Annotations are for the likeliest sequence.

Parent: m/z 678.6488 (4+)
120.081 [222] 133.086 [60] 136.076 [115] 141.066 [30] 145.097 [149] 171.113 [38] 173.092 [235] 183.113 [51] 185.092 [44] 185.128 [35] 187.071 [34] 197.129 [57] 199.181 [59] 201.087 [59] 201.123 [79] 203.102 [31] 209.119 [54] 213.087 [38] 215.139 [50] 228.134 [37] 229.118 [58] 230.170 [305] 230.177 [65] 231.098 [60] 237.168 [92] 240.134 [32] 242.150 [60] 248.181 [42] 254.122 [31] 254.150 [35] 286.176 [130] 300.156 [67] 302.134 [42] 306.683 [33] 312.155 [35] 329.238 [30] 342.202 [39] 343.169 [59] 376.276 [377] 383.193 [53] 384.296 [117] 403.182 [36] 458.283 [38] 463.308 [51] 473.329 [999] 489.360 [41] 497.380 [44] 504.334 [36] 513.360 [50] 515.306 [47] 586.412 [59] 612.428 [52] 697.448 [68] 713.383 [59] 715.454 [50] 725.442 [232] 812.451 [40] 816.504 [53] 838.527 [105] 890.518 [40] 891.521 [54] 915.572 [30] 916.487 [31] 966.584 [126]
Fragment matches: 376.28: y1, 473.33: y2, 237.17: y2(2+), 586.41: y3, 715.45: y4, 816.50: y5, 915.57: y6, 173.09: b2, 286.18: b3, 713.38: b8, 812.45: b9, 697.45: y4-H2O, 145.10: a2, 171.11: internal-VA, 183.11: internal-SL-H2O, 185.09: internal-TT-H2O, 185.13: internal-AL, 187.07: internal-DA, 197.13: internal-LT-H2O, 201.09: internal-AE, 201.12: internal-SL, 203.10: internal-TT, 213.09: internal-TE-H2O, 215.14: internal-LT, 228.13: internal-AGV, 229.12: internal-LD, 231.10: internal-TE, 300.16: internal-LDA, 302.13: internal-TAE, 342.20: internal-LLD, 403.18: internal-TTAE, 230.17: tag ion
Best match: TALLDAAGVASLLTTAEVVVTEIPK[+229.1629]
Confidence in the match: probable, 90%
Calculated mass: 2710.5571 Da; Mass error: +3.3 ppm; Bond coverage: 10 of 24; From protein: 60 kDa heat shock protein, mitochondrial (HSPD1, P10809); Taxon: Homo sapiens; Measured neutral mass: 2710.566 Da

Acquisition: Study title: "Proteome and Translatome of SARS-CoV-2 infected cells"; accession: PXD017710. The sample analysed here came from Homo sapiens. Experimental condition: run type: fraction series; material: cells; fraction: 6. The proteins underwent trypsin digestion. Recorded with HCD fragmentation (instrument: Q Exactive HF).